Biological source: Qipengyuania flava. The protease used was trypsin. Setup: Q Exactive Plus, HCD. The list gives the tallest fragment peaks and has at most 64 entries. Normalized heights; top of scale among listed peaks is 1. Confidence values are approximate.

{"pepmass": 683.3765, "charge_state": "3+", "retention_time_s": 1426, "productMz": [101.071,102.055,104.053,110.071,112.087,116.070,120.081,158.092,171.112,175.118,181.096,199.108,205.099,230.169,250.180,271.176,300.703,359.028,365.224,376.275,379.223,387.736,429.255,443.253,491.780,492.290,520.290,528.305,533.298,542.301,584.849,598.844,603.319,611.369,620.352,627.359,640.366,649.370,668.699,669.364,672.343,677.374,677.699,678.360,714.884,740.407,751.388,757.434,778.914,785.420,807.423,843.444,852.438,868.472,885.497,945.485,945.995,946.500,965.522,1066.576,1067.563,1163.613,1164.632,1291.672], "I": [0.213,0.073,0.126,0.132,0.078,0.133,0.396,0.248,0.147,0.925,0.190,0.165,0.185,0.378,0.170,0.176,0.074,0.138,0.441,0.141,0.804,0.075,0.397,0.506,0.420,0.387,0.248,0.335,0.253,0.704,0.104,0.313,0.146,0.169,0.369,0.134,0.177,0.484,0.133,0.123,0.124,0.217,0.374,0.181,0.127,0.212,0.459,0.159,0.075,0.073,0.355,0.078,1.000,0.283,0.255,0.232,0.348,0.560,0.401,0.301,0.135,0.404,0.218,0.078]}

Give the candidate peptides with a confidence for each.
[TMT6plex]-IREEQPTITMQGFLR
Match confidence: 0.99

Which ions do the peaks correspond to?
y7	852.438
y1	175.118
b4^2	379.223
b7^2	542.301
b5^2	443.253
b9^2	649.370
y6	751.388
b6^2	491.780
y10	1163.613
y8	965.522
F immonium	120.081
y4	492.290
cleaved tag	230.169
precursor-NH3^3	677.699
y5	620.352
b12^2	807.423
b8^2	598.844
y9	1066.576
b5-NH3	868.472
b5	885.497
b7-H2O^2	533.298
y1-NH3	158.092
precursor-H2O^3	677.374
Q immonium	101.071
b4-NH3	740.407
int(PT-H2O)	181.096
b9-H2O^2	640.366
y2-NH3	271.176
b2^2	250.180
b3-NH3	611.369
int(PT)	199.108
b4	757.434
int(PT-CO)	171.112
y5-NH3	603.319
b10^2	714.884
M immonium	104.053
R-NH3 immonium	112.087
y11	1291.672
b11^2	778.914
E immonium	102.055

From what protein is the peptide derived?
Parvulin-like PPIase (D0Y83_11290, A0A5P6NCK3), residues 73 to 87.